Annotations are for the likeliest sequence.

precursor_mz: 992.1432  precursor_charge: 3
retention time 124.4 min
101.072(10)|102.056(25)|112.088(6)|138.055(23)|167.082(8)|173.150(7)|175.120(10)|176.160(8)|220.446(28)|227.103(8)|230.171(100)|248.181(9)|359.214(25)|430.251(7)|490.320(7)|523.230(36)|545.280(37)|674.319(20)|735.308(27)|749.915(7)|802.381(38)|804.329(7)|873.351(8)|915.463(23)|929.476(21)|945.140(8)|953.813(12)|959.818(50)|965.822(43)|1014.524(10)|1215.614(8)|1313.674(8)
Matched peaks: y(1) 175.120, y(4) 523.230, y(6) 735.308, b(1) 359.214, b(2) 430.251, b(3) 545.280, b(4) 674.319, b(5) 802.381, b(6) 915.463, b(7) 1014.524, b(10) 1313.674, y(7)-H3PO4 804.329, imm Q 101.072, imm E 102.056, imm R-NH3 112.088, tag ion 230.171
Suggested sequence: (tmt)-EADEQLVAEVIEK(tmt)C(cam)S(ph)PDTC(cam)SR (prob. 0.99)
Formula: C114[13C]8H203N30[15N]2O47PS2
Theoretical neutral mass: 2973.3866 Da
Mass error: +7.1 ppm
Intensity explained: 61%
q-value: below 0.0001
From protein: Transforming acidic coiled-coil-containing protein 1 (Tacc1, Q6Y685)
Protein's organism: Mus musculus
Precursor neutral mass: 2973.408 Da
Residues the ladder does not order: A8-V10, I11-S15, P16-D17, T18-S20

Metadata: Source organism: Mus musculus. Sample conditions: method: TMT labelled, phosphopeptide enrichment, LC-MS/MS. For digestion, trypsin was used. Fragmentation = HCD.